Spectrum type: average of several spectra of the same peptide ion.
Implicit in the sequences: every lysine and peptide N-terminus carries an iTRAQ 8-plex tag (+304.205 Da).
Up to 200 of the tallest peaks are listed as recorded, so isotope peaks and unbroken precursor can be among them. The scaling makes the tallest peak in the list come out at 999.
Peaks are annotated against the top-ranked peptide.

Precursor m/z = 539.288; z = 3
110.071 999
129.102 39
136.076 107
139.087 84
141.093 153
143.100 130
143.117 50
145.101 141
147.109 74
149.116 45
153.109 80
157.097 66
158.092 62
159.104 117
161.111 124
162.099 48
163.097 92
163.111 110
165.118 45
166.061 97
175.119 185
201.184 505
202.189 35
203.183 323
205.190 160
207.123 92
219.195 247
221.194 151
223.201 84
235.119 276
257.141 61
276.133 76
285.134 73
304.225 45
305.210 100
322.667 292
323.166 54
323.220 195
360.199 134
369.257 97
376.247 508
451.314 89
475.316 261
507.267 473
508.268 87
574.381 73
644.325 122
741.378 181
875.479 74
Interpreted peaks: y1 +R 175.119, y3 +QG 360.199, y4 +F 507.267, y5 +H 644.325, y5++ 322.667, y6 +P 741.378, b1 +A 376.247, b2 +V 475.316, b3 +V 574.381, b6 +ADD 875.479, y1-NH3 158.092, int. PH-CO 207.123, int. PH 235.119, int. HF-CO 257.141, int. FQ 276.133, int. HF 285.134, H immonium 110.071, intact tag 305.210, y5++ M+1 323.166, y4 M+1 508.268
Top candidate: AVVADDPHFQGR - 99%
Theoretical neutral mass: 1614.8421 Da; Explained intensity: 54%; Bond coverage: 8 of 11; Residues whose order the peaks leave open: A4-D6, Q10-G11

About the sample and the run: Source species: Arabidopsis thaliana. How were the ions fragmented? By HCD.